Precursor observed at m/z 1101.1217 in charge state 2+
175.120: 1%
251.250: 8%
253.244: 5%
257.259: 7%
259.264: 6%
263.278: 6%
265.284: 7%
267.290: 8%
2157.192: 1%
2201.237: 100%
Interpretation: [+304.2071]-IYHTIAYLTPLPQPNR
Match confidence: 60%
Lower-ranked matches: anything else (confidence 40%)
Observed mass: 2200.229 Da
Explained peaks: y1 at 175.120, precursor at 2201.237

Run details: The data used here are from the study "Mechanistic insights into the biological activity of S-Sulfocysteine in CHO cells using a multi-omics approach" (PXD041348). Source species: Cricetulus griseus. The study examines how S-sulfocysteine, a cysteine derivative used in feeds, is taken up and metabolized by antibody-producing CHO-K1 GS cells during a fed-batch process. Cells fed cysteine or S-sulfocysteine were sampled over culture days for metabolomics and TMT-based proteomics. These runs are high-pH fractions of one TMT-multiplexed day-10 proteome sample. enzyme=trypsin. Acquisition instrument: timsTOF Pro.